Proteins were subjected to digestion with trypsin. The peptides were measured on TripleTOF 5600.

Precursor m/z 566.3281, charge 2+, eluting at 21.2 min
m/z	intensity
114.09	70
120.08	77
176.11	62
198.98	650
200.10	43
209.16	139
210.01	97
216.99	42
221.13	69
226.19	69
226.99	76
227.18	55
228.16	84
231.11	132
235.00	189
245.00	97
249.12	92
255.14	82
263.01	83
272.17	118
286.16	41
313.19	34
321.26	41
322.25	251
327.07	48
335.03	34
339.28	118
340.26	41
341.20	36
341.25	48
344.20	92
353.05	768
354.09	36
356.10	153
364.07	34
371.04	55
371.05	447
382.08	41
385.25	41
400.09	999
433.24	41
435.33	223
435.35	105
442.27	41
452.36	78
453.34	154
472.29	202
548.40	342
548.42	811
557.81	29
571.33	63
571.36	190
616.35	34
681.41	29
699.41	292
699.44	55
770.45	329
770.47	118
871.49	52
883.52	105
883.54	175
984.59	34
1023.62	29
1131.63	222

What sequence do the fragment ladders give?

The precursor at m/z 566.3281, charge 2+, has a neutral mass of 1130.642 Da.

y ladder as read from the C-terminus, with water plus a proton (19.018) as the base:
y2 272.17: +253.15 = tentatively P + R, order unknown
y3 385.25: +113.08 = L/I
y4 472.29: +87.04 = S
y5 571.36: +99.07 = V
y6 699.41: +128.05 = Q
y7 770.45: +71.04 = A
y8 883.54: +113.09 = L/I
y9 984.59: +101.05 = T
Interval from the last y ion to the full peptide (MH+): 147.06 = F

Starting from a proton (1.007), the b series reads from the N-terminus:
b2 249.12: +248.11 = tentatively F + T, order unknown
b4 433.24: +184.12 = tentatively A + L/I, order unknown

That gives FTLAQVSL<gap 253.15>; these steps do not settle the rest. L = Leu or Ile.

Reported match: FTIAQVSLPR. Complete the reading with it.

PR weighs 253.154, for the gap of 253.15.
Peptide mass: 1130.645 Da (calculated).

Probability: 99%
Peak assignments: 272.17: y2, 385.25: y3, 472.29: y4, 571.36: y5, 699.41: y6, 770.45: y7, 883.54: y8, 442.27: y8++, 984.59: y9, 249.12: b2, 433.24: b4, 255.14: y2-NH3, 681.41: y6-H2O, 341.20: y6-H2O++, 231.11: b2-H2O, 344.20: b3-H2O, 221.13: a2, 557.81: precursor-NH3++, 1131.63: precursor, 313.19: IAQ internal, 120.08: immonium F